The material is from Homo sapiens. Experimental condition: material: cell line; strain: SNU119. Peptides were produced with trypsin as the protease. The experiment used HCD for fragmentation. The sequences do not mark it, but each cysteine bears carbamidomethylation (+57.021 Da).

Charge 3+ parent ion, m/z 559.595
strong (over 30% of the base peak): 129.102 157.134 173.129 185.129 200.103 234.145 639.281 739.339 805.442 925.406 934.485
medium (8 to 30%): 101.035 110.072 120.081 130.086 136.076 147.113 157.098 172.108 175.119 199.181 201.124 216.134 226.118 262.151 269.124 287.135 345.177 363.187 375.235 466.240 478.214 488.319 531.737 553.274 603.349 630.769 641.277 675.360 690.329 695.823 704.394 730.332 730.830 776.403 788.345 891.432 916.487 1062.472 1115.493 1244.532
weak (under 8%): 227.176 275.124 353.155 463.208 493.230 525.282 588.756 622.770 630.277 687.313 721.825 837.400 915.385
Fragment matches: 147.113 y1 +K; 234.145 y2 +S; 363.187 y3 +E; 478.214 y4 +D; 641.277 y5 +Y; 788.345 y6 +F; 925.406 y7 +H; 463.208 y7++; 1062.472 y8 +H; 531.737 y8++; 588.756 y9++ +N; 639.281 y10++ +T; 695.823 y11++ +L; 739.339 y12++ +S; 493.230 y12+++; 101.035 b1 +[+43.0058]-G; 200.103 b2 +V; 287.135 b3 +S; 129.102 y1-H2O; 130.086 y1-NH3; 216.134 y2-H2O; 345.177 y3-H2O; 630.277 y10-H2O++; 630.769 y10-NH3++; 687.313 y11-NH3++; 730.332 y12-H2O++; 730.830 y12-NH3++; 269.124 b3-H2O; 172.108 a2; 173.129 int. SL-CO; 201.124 int. SL; 275.124 int. HH; 353.155 int. TNH; 466.240 int. LTNH; 110.072 imm. H; 120.081 imm. F; 136.076 imm. Y
Best match: [+43.0058]-GVSLTNHHFYDESK, 99%
Modified residues: carbamylation on the N-terminus; Theoretical neutral mass: 1675.7590 Da; Organism: Homo sapiens; Residues whose order the peaks leave open: none